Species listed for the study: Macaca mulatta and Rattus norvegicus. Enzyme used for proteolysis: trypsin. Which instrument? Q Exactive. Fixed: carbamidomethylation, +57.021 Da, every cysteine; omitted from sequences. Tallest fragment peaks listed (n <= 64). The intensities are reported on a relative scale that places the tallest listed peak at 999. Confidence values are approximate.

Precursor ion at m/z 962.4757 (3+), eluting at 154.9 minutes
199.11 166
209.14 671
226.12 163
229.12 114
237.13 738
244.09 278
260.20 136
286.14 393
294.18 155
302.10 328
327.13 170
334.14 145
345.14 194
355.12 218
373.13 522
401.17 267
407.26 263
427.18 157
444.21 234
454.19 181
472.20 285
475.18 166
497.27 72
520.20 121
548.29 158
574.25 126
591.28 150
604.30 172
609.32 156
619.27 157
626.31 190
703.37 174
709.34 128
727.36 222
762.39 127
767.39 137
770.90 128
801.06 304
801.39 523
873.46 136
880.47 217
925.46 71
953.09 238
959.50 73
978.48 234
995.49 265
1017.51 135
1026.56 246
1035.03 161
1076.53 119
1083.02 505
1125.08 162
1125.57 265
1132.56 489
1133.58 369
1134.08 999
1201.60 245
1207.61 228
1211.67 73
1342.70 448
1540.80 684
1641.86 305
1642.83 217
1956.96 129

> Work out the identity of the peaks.
y2+: 260.20
y3+: 407.26
y5+: 609.32
y7+: 767.39
y8+: 880.47
y9+: 995.49
y10+: 1132.56
y12+: 1342.70
y14+: 1540.80
y14++: 770.90
y18++: 978.48
y19++: 1035.03
y21++: 1134.08
y22++: 1207.61
b3+: 244.09
b4+: 373.13
b5+: 472.20
b6+: 619.27
y14-NH3++: 762.39
y21-H2O++: 1125.08
y21-NH3++: 1125.57
b4-H2O+: 355.12
b5-H2O+: 454.19
a4+: 345.14
a5+: 444.21
a6+: 591.28
internal PT: 199.11
internal EV: 229.12
internal GEV: 286.14
internal N(+0.98)GE: 302.10
internal N(+0.98)GEV: 401.17
internal PTLGQ: 497.27
internal PTLGQE: 626.31

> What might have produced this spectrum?
AN(+0.98)GEVFPTLGQETPTPIHDLSASDFLK (strong, 95%)

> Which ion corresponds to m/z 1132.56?
m/z 1132.56 represents y10+, namely the last 10 residues (HDLSASDFLK), charge 1+.